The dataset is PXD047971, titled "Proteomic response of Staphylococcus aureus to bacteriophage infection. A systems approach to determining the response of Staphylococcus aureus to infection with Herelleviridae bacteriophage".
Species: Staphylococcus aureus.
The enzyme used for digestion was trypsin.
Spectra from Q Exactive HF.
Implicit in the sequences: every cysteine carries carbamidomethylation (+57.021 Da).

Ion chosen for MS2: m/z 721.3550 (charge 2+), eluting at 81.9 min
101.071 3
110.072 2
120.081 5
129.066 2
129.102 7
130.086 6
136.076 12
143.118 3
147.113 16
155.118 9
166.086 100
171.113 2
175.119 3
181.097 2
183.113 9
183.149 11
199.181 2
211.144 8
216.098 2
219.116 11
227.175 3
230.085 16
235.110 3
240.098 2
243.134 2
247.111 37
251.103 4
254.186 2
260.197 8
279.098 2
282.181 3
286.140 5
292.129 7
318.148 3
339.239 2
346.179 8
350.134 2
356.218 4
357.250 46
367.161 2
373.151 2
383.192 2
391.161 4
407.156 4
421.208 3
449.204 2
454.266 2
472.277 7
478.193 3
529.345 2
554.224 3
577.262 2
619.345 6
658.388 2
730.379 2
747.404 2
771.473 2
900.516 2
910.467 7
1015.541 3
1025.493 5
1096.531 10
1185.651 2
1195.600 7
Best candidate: VM(+15.99)VADYQFDPLK, 0.99
Chemical formula: C66H100N14O20S; Monoisotopic mass: 1440.6959 Da; Mass error: -0.3 ppm; Share of listed intensity explained: 62%; Cleavages seen: 10 of 11; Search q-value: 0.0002; Source protein: Large ribosomal subunit protein bL25 (rplY, Q99WA2); Residues: 72-83; Taxon: Staphylococcus aureus; Precursor neutral mass: 1440.695 Da; Order not fixed by the main ion series: V1-M2
Marked peaks: 101.07: Imm-Q, 120.08: Imm-F, 129.10: y(1)-H2O+, 130.09: y(1)-NH3+, 136.08: Imm-Y, 143.12: int VA-CO, 147.11: y(1)+, 171.11: int VA, 183.11: b(2)-CH4SO+, 183.15: int PL-CO, 211.14: int PL, 219.12: a(2)+, 247.11: b(2)+, 251.10: int DY-CO, 260.20: y(2)+, 279.10: int DY, 282.18: b(3)-CH4SO+, 286.14: int VAD, 292.13: int YQ, 318.15: int M(+15.99)VA, 339.24: y(3)-H2O+, 346.18: b(3)+, 350.13: int ADY, 357.25: y(3)+, 391.16: int QFD, 407.16: int DYQ, 449.20: int VADY, 454.27: y(4)-H2O+, 472.28: y(4)+, 478.19: int ADYQ, 554.22: int DYQF, 619.35: y(5)+, 730.38: y(6)-NH3+, 747.40: y(6)+, 910.47: y(7)+, 1025.49: y(8)+, 1096.53: y(9)+, 1195.60: y(10)+